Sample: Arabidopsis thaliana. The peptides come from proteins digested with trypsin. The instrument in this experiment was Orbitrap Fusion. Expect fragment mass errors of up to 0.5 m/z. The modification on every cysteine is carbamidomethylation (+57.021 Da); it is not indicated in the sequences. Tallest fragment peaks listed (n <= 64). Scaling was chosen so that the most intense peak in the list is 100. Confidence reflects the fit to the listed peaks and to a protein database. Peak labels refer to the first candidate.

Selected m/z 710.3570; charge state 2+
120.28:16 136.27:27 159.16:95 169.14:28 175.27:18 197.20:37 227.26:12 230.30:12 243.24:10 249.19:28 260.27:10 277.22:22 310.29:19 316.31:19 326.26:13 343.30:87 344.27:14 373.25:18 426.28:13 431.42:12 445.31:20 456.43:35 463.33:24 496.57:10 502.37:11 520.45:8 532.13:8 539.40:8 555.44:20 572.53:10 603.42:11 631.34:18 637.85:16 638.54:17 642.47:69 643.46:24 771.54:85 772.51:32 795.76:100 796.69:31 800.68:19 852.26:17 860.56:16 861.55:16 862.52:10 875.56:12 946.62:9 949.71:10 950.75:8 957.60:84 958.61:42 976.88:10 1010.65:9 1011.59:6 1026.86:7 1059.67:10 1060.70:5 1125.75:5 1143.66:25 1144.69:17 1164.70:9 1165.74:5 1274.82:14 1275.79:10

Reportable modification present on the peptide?
No modifications to list.

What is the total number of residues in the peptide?
11 amino acid residues.

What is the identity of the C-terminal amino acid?
Arginine, R.

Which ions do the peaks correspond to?
175.27 → y1
343.30 → y3
456.43 → y4
555.44 → y5
642.47 → y6
771.54 → y7
957.60 → y8
1143.66 → y9
572.53 → y9++
277.22 → b2
463.33 → b3
326.26 → y3-NH3
1125.75 → y9-H2O
445.31 → b3-H2O
631.34 → b4-H2O
1059.67 → b8-H2O
249.19 → a2
120.28 → imm F
159.16 → imm W
643.46 → y6 M+1
772.51 → y7 M+1
958.61 → y8 M+1
1060.70 → b8-H2O M+1
1144.69 → y9 M+1

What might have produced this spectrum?
EFWWESVIPAR (prob. 0.99)